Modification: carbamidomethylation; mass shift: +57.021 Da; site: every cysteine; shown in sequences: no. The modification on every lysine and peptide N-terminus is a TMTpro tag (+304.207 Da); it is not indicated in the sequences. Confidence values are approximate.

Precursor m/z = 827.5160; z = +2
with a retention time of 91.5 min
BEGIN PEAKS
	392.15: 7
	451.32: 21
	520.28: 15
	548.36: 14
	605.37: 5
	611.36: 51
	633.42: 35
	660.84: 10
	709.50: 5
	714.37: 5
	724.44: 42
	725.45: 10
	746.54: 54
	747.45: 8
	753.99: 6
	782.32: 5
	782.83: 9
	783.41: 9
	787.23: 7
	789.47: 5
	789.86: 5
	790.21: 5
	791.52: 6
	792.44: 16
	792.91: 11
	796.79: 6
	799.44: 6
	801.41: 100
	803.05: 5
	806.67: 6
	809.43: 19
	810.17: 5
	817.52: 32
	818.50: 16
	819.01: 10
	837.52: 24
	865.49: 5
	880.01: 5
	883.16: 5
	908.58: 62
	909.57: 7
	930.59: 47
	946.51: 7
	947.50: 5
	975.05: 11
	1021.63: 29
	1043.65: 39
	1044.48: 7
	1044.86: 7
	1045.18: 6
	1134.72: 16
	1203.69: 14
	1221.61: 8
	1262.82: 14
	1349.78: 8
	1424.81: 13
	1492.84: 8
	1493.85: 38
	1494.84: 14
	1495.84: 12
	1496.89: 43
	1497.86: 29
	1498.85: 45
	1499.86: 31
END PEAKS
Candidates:
1. SQLIALLCK	0.99
Calculated monoisotopic mass: 1653.0144 Da
Matched intensity: 49%
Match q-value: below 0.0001
From protein: Butyryl-CoA dehydrogenase (KY5_1013, A0A291Q2Q9)
Precursor neutral mass: 1653.017 Da
Order not fixed by the main ion series: none
Fragment annotation: [(392.15, "b1"), (451.32, "y1"), (520.28, "b2"), (605.37, "a3"), (611.36, "y2"), (633.42, "b3"), (724.44, "y3"), (725.45, "y3 isotope"), (746.54, "b4"), (747.45, "b4 isotope"), (789.47, "a5"), (799.44, "b5-H2O"), (817.52, "b5"), (837.52, "y4"), (908.58, "y5"), (909.57, "y5 isotope"), (930.59, "b6"), (1021.63, "y6"), (1043.65, "b7"), (1044.48, "b7 isotope"), (1134.72, "y7"), (1203.69, "b8"), (1262.82, "y8")]

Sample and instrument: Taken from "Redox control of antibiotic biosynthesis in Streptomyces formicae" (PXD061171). Organism: Streptomyces formicae. Sample details: material: whole-cell biomass; medium: SFM agar; time: 5 days growth. The peptides come from proteins digested with trypsin. Data were collected with CID fragmentation on Orbitrap Eclipse. Fragment m/z values are accurate only to about 0.5.